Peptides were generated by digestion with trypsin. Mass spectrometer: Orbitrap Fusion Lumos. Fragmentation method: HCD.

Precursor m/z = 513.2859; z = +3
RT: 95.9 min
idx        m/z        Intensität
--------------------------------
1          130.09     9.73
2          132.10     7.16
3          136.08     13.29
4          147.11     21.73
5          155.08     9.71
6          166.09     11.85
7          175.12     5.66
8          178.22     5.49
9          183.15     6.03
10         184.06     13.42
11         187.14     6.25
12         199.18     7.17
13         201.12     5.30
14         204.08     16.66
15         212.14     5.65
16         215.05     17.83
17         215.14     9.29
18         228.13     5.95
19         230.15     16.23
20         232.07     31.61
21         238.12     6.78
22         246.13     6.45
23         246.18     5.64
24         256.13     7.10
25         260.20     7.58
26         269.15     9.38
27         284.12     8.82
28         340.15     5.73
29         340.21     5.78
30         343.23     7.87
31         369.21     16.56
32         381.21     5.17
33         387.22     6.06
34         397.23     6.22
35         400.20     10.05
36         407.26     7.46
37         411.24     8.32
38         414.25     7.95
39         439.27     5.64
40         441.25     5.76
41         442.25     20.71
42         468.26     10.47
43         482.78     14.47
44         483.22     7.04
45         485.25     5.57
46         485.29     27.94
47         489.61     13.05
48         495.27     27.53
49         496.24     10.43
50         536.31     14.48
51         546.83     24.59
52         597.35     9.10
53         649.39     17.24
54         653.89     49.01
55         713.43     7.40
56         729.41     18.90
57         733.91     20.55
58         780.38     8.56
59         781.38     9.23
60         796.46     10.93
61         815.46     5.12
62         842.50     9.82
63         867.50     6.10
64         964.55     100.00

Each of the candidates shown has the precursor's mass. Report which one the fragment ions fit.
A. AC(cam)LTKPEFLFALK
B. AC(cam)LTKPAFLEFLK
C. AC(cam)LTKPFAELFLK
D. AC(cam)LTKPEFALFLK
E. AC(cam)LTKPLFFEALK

Choose B, AC(cam)LTKPAFLEFLK.

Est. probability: 99%
Annotated peaks: {"964.55": "y8", "653.89": "y11^2", "232.07": "b2", "546.83": "y9^2", "147.11": "y1", "733.91": "y12^2", "649.39": "y5", "204.08": "a2", "230.15": "int(TK)", "536.31": "y4", "482.78": "y8^2", "489.61": "y12^3", "796.46": "y6", "130.09": "y1-17", "215.14": "int(LT)", "597.35": "y10^2", "343.23": "int(LTK)", "260.20": "y2", "407.26": "y3", "187.14": "int(LT-28)", "867.50": "y7", "212.14": "int(TK-18)"}